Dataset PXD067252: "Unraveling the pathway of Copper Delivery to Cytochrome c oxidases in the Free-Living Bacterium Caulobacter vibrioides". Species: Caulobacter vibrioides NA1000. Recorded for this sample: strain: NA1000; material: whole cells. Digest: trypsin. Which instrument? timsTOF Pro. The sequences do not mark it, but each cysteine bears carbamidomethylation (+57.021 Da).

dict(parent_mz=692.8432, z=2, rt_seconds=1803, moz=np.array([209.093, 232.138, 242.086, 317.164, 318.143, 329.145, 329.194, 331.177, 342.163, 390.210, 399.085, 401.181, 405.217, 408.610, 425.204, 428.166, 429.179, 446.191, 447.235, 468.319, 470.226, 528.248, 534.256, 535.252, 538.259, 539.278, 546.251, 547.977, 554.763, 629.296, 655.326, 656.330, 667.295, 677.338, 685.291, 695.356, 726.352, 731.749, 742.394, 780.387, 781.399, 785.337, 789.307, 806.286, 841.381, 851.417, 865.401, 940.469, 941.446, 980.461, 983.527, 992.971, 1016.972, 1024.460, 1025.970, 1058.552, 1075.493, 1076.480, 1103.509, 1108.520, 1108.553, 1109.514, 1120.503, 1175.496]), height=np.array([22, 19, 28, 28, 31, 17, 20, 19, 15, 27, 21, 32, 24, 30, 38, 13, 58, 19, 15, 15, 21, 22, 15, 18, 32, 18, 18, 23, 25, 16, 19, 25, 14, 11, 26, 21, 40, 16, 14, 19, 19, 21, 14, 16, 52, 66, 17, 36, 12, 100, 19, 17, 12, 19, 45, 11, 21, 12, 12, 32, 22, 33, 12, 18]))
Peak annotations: 538.259 = y4 | 667.295 = y5 | 780.387 = y6 | 851.417 = y7 | 980.461 = y8 | 1108.520 = y9 | 554.763 = y9^2 | 405.217 = b3 | 534.256 = b4 | 546.251 = y9-NH3^2 | 329.145 = QQ[Deamidated]A internal | 1109.514 = y9+i
Match: YIQQ[Deamidated]AIEYEAR
Match probability: 0.99
Not ruled out: -
Molecular formula: C62H93N15O21
Calculated monoisotopic mass: 1383.6670 Da
Precursor error: +3.5 ppm
Share of listed intensity explained: 26%
Bonds covered: 6 of 10
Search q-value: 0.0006
From protein: Aspartyl/glutamyl-tRNA(Asn/Gln) amidotransferase subunit B (gatB, Q9A5L1)
Residues: 244-254
Neutral mass: 1383.672 Da